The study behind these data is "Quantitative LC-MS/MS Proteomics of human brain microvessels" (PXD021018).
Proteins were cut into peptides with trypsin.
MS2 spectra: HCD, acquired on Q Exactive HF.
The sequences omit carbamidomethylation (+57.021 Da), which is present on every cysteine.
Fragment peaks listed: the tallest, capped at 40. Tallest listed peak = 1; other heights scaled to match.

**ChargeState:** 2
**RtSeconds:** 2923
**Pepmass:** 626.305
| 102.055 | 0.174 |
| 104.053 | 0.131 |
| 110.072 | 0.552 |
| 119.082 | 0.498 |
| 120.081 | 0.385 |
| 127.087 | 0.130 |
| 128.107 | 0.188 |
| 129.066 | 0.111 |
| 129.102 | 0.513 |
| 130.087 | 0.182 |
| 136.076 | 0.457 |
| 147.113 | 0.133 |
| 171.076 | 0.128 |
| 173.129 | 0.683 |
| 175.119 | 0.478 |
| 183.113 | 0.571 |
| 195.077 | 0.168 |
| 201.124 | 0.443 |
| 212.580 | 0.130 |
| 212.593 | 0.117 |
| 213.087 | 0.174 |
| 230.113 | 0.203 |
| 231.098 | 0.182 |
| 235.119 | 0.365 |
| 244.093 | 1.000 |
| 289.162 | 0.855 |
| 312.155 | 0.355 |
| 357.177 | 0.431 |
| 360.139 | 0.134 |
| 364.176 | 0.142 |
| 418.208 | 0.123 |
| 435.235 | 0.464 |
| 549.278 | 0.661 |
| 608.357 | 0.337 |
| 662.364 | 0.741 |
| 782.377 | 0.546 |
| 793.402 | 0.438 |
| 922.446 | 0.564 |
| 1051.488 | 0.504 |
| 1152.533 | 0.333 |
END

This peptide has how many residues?
10 residues in total.

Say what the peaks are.
y(1) at 175.119, y(3) at 435.235, y(4) at 549.278, y(5) at 662.364, y(6) at 793.402, y(7) at 922.446, y(8) at 1051.488, y(9) at 1152.533, b(2) at 201.124, y(3)-NH3 at 418.208, b(2)-H2O at 183.113, b(3)-H2O at 312.155, a(2) at 173.129, internal TE-H2O at 213.087, internal TE at 231.098, internal TEE at 360.139, Imm-E at 102.055, Imm-M at 104.053, Imm-Y at 136.076

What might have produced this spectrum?
- VTEEMINPYR, probability 99%

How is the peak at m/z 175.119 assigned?
The annotation at m/z 175.119 is y(1), which stands for the last residue (R), charge 1+.

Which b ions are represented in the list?
b2.

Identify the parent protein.
Large neutral amino acids transporter small subunit 1 (SLC7A5, Q01650), residues 263 to 272.

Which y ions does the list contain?
y1, y3, y4, y5, y6, y7, y8 and y9.